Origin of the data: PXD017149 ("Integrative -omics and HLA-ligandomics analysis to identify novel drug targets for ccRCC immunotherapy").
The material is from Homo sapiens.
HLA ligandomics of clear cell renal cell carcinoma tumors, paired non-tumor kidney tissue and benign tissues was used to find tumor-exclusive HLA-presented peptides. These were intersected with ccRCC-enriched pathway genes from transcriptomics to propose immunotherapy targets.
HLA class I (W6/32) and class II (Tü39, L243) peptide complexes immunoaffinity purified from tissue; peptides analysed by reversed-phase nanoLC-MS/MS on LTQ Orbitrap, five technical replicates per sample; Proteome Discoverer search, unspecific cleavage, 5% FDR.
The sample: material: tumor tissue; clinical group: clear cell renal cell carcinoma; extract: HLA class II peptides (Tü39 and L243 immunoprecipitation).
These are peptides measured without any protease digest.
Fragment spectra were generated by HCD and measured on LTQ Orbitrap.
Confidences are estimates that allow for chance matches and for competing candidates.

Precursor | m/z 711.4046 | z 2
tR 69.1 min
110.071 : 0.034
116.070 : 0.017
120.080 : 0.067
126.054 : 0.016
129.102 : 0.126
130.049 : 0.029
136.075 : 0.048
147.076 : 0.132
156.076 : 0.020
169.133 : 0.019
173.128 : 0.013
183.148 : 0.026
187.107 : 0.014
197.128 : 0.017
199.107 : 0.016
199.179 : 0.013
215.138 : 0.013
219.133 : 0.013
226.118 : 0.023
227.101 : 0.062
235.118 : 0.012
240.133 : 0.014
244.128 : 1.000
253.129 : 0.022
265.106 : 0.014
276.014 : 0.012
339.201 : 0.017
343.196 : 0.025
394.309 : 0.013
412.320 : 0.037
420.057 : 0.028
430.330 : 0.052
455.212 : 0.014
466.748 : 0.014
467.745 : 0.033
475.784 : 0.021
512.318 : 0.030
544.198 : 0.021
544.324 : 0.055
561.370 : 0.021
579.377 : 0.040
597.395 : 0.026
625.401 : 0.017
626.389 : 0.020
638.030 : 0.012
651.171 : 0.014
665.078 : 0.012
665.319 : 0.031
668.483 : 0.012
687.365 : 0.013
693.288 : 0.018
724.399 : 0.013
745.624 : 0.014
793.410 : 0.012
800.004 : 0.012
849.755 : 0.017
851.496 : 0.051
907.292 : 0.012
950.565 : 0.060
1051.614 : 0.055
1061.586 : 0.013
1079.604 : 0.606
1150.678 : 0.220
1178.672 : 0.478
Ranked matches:
1. LLERLPEVEVPQ | secure, 99%
Mods: none
Chemical formula: C64H108N16O20
Monoisotopic mass: 1420.7926 Da
Share of listed intensity explained: 73%
Bond coverage: 7 of 11
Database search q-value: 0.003
Source protein: Nucleobindin-1 (NUCB1, Q02818)
Protein positions: 448-459
Neutral mass: 1420.795 Da
Peak labels: y1 (147.076), y2 (244.128), y3 (343.196), b4 (512.318), b5 (625.401), b7 (851.496), b8 (950.565), b8++ (475.784), b9 (1079.604), b10 (1178.672), y1-NH3 (130.049), y2-H2O (226.118), y2-NH3 (227.101), y4-NH3 (455.212), b9-H2O (1061.586), a2 (199.179), a9 (1051.614), a10 (1150.678), internal-VP-CO (169.133), internal-VP (197.128)